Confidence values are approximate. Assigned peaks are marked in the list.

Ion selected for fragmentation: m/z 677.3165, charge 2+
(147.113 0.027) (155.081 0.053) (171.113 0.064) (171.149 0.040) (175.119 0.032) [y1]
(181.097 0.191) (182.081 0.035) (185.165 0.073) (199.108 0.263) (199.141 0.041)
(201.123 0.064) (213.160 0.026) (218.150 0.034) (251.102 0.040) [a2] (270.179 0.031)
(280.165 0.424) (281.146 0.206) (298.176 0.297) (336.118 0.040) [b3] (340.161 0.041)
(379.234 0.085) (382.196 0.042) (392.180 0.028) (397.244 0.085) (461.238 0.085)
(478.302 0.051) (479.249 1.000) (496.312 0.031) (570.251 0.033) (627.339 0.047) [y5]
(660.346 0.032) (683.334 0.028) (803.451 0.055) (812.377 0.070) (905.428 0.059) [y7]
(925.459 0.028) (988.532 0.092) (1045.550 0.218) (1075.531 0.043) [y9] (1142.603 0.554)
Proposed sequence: DYGLYDHAMLR, fairly high, 90%
Modified residues: none | Precursor error: +0.1 ppm | Intensity explained: 6% | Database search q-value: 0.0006

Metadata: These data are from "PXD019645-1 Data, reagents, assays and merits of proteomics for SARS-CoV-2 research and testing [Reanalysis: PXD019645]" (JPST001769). Proteins were proteolysed with trypsin. Acquisition instrument: Orbitrap Fusion Lumos.